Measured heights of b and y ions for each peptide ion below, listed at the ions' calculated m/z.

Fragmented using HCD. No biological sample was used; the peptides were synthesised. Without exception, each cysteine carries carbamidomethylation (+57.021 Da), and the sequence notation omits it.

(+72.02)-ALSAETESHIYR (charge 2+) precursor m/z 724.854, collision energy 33
(144.066 4) (b1);(175.119 19) (y1);(257.150 58) (b2);(338.182 27) (y2);(344.182 21) (b3);
(402.704 1) (y6++);(415.219 9) (b4);(451.266 14) (y3);(453.227 9) (y7++);(517.749 9) (y8++);
(544.261 8) (b5);(553.267 11) (y9++);(588.325 18) (y4);(596.783 21) (y10++);(645.309 2) (b6);
(653.325 8) (y11++);(675.357 42) (y5);(804.400 35) (y6);(905.448 81) (y7);(998.443 3) (b9);
(1034.490 81) (y8);(1105.527 74) (y9);(1111.527 3) (b10);(1192.559 100) (y10);(1274.590 2) (b11);
(1305.643 5) (y11)

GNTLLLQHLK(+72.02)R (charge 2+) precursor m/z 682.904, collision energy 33
(172.072 16) (b2);(175.119 31) (y1);(273.119 45) (b3);(375.235 16) (y2);(377.222 2) (y5++);
(386.203 18) (b4);(433.764 7) (y6++);(488.319 18) (y3);(490.306 12) (y7++);(499.287 9) (b5);
(546.848 9) (y8++);(597.372 8) (y9++);(612.372 2) (b6);(625.378 49) (y4);(654.393 2) (y10++);
(753.437 61) (y5);(866.521 100) (y6);(877.489 4) (b8);(979.605 87) (y7);(990.573 3) (b9);
(1092.689 21) (y8);(1190.689 2) (b10);(1193.736 8) (y9)

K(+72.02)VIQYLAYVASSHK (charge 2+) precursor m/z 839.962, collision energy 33
(147.113 3) (y1);(284.172 18) (y2);(300.192 100) (b2);(371.204 15) (y3);(413.276 39) (b3);
(458.236 27) (y4);(529.273 35) (y5);(541.334 12) (b4);(628.341 26) (y6);(704.398 11) (b5);
(791.405 33) (y7);(817.482 3) (b6);(862.442 46) (y8);(888.519 3) (b7);(975.526 44) (y9);
(1138.589 57) (y10);(1266.648 37) (y11);(1379.732 50) (y12);(1478.800 6) (y13)

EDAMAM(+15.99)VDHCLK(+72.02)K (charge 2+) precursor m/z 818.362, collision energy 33
(147.113 42) (y1);(245.077 50) (b2);(316.114 100) (b3);(347.229 49) (y2);(447.154 15) (b4);
(460.313 12) (y3);(518.192 10) (b5);(559.770 5) (y8++)

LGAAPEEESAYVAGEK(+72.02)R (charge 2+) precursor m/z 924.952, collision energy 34
(171.113 29) (b2);(175.119 11) (y1);(242.150 63) (b3);(313.187 8) (b4);(375.235 21) (y2);
(504.278 3) (y3);(539.282 1) (b6);(561.299 23) (y4);(632.336 48) (y5);(731.405 31) (y6);
(768.862 16) (y13++);(797.368 2) (b8);(894.468 41) (y7);(965.505 24) (y8);(1052.537 51) (y9);
(1181.580 36) (y10);(1310.622 36) (y11);(1439.665 23) (y12);(1536.718 100) (y13);(1607.755 3) (y14)

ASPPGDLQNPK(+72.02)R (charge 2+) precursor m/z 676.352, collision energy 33
(159.076 1) (b2);(175.119 27) (y1);(256.129 1) (b3);(353.182 1) (b4);(375.235 1) (y2);
(472.288 7) (y3);(548.791 26) (y9++);(586.331 6) (y4);(597.317 100) (y10++);(714.389 4) (y5);
(827.473 8) (y6);(942.500 2) (y7);(999.522 10) (y8);(1096.575 30) (y9);(1193.627 2) (y10)

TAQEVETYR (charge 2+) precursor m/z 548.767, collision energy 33
(173.092 38) (b2);(175.119 18) (y1);(284.640 1) (y4++);(301.151 13) (b3);(334.174 5) (y5++);
(338.182 12) (y2);(398.695 1) (y6++);(430.193 9) (b4);(439.230 40) (y3);(462.725 3) (y7++);
(498.243 1) (y8++);(529.262 1) (b5);(568.273 71) (y4);(658.304 1) (b6);(667.341 79) (y5);
(796.384 100) (y6);(924.442 73) (y7);(995.479 8) (y8)

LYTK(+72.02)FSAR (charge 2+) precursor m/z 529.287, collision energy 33
(175.119 10) (y1);(246.156 3) (y2);(277.155 11) (b2);(333.188 11) (y3);(340.690 4) (y5++);
(378.202 2) (b3);(391.214 5) (y6++);(472.745 2) (y7++);(480.257 41) (y4);(578.318 1) (b4);
(680.373 27) (y5);(725.387 1) (b5);(781.420 100) (y6);(944.484 22) (y7)

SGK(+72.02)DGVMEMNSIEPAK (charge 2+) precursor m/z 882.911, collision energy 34
(145.061 2) (b2);(147.113 19) (y1);(218.150 14) (y2);(315.203 100) (y3);(345.177 86) (b3);
(444.245 38) (y4);(460.204 19) (b4);(517.225 12) (b5);(557.329 5) (y5);(616.294 11) (b6);
(644.361 16) (y6);(758.404 17) (y7);(889.445 22) (y8);(1018.487 32) (y9);(1149.528 85) (y10);
(1248.596 6) (y11);(1305.618 28) (y12);(1420.645 28) (y13)